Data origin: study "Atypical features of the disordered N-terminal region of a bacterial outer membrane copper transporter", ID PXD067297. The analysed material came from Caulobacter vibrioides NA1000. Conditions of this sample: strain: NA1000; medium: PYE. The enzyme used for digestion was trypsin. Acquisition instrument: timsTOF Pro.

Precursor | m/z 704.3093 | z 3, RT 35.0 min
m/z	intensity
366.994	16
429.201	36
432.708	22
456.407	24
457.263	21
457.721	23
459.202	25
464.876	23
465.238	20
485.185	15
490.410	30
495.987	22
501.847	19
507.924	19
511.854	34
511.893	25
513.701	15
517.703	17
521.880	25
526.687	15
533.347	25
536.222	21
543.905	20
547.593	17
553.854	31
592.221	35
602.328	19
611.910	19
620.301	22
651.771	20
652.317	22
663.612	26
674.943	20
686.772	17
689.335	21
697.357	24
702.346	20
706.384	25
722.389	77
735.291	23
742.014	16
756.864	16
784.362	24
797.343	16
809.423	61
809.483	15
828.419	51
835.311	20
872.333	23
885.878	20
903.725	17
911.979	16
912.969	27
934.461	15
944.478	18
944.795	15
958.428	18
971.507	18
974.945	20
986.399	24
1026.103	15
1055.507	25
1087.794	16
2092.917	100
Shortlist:
  FGHNEGDDPTMTSPLMYAK [60%]
Precursor neutral mass: 2109.906 Da
Identified fragments: 485.185 = b9++; 592.221 = b11-H2O++; 620.301 = y11++; 686.772 = b13-NH3++; 722.389 = y6; 735.291 = b14-NH3++; 809.423 = y7; 872.333 = b8